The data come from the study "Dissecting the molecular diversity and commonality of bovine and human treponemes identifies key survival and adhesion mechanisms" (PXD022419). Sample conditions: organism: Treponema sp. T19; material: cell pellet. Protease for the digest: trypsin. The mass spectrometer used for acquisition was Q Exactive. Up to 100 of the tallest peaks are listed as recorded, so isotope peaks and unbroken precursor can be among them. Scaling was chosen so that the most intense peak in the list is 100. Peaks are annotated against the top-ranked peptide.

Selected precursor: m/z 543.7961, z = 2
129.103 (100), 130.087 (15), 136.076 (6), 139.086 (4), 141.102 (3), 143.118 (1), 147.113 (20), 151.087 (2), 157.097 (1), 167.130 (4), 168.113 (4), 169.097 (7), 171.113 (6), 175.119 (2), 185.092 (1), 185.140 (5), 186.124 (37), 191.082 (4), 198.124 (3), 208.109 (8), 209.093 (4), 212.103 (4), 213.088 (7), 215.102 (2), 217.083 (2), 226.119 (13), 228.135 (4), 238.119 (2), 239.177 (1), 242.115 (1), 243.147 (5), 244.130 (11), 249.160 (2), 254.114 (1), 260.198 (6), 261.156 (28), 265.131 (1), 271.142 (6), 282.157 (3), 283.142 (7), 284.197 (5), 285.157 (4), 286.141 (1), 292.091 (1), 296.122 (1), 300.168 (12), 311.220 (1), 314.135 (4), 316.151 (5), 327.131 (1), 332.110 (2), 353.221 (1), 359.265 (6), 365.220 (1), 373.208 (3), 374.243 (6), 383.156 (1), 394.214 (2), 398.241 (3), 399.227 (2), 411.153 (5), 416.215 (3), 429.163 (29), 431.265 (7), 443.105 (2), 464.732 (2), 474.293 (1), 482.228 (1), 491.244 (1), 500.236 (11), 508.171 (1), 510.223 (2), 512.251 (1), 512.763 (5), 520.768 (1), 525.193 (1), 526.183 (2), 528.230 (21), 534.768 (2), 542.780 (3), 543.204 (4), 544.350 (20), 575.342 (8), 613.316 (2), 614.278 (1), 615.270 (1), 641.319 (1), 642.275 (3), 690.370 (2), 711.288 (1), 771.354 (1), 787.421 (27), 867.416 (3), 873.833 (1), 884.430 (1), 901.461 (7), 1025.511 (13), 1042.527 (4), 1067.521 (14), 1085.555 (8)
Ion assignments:
y1: 147.113
y2: 260.198
y3: 359.265
y4: 474.293
y5: 575.342
y6: 690.370
y7: 787.421
y7 2+: 394.214
y8: 901.461
b2: 186.124
b3: 300.168
b5: 512.251
y1-H2O: 129.103
y1-NH3: 130.087
y8-NH3: 884.430
b2-H2O: 168.113
b2-NH3: 169.097
b3-H2O: 282.157
b3-NH3: 283.142
PDT internal: 314.135
TDV internal: 316.151
NPD internal: 327.131
DTD internal: 332.110
PDTD internal: 429.163
PDTDV internal: 528.230
PDTDVI internal: 641.319
Best hit: GKNPDTDVIK (high)
Theoretical neutral mass: 1085.5717 Da | Precursor mass error: +5.5 ppm | Share of listed intensity explained: 52% | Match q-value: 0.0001 | Protein match: Periplasmic binding protein domain-containing protein (HMPREF9195_00529, A0AA87NTS4) | Residues: 159-168 | Neutral mass: 1085.578 Da